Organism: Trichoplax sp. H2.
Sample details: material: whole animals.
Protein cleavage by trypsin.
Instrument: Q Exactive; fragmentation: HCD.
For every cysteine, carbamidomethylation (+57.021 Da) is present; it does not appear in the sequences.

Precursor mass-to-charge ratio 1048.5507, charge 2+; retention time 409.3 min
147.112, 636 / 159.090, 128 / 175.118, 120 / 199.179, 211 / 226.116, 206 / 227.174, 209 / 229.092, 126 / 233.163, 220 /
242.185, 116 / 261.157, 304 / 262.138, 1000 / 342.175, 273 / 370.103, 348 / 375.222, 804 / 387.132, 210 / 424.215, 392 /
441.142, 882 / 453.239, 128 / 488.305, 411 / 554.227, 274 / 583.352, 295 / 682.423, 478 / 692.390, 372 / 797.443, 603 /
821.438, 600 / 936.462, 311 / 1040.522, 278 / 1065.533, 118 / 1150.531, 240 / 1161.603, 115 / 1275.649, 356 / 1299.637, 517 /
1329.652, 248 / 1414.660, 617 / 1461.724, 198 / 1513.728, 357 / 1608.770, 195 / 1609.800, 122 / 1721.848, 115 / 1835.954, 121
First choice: KLGGNLVDSYLDEGFLLDK (0.99)
Mods: none; Chemical formula: C95H150N22O31; Mass error: +1.5 ppm; Backbone bonds with an ion: 12 of 18; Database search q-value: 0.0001; From protein: T-complex protein 1 subunit beta (TRIADDRAFT_61824, B3SC24); Location: 235-253; Precursor neutral mass: 2095.087 Da
Assigned peaks: 147.112 y1, 262.138 y2, 375.222 y3, 488.305 y4, 692.390 y6, 821.438 y7, 936.462 y8, 1299.637 y11, 1414.660 y12, 1513.728 y13, 242.185 b2, 583.352 b6, 682.423 b7, 797.443 b8, 1275.649 b12, 1461.724 b14, 1608.770 b15, 1721.848 b16, 1609.800 y14-17, 453.239 b5-17, 199.179 int. LL-28, 227.174 int. LL, 229.092 int. GGN, 233.163 int. FL-28, 261.157 int. FL, 342.175 int. LGGN